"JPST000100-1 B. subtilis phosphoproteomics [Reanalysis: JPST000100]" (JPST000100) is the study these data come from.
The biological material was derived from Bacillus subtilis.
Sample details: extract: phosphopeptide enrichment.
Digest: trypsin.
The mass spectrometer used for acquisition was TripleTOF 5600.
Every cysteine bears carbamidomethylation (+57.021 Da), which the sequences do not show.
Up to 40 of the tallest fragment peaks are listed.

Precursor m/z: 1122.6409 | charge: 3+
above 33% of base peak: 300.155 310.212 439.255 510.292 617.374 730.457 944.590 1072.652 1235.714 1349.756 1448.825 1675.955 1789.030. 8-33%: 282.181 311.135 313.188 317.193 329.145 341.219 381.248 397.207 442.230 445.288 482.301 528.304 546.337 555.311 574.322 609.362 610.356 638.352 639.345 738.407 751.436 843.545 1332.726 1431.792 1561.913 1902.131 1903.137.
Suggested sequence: VEAPLVEAQLIETALLNIVNYQTLIATKAAR (secure)
Modified residues: none
Chemical formula: C152H257N39O46
Theoretical neutral mass: 3364.8970 Da
Error: +1.2 ppm
Explained intensity: 91%
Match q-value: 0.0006
Species: Bacillus subtilis
Order not fixed by the main ion series: V1-A3, A8-A14, A29-R31
Interpreted peaks: 282.181 (int(APL)); 300.155 (b3); 310.212 (int(PLV)); 311.135 (int(EAQ-H2O)); 313.188 (int(AQL)); 317.193 (y3); 329.145 (int(EAQ)); 341.219 (int(LLN)); 381.248 (int(APLV)); 397.207 (b4); 439.255 (int(PLVE)); 442.230 (int(EAQL)); 445.288 (y4); 482.301 (a5); 510.292 (b5); 546.337 (y5); 609.362 (b6); 617.374 (y6); 638.352 (int(PLVEAQ)); 730.457 (y7); 738.407 (b7); 843.545 (y8); 944.590 (y9); 1072.652 (y10); 1235.714 (y11); 1332.726 (y12-NH3); 1349.756 (y12); 1431.792 (y13-NH3); 1448.825 (y13); 1561.913 (y14); 1675.955 (y15); 1789.030 (y16); 1902.131 (y17); 1903.137 (y17+i)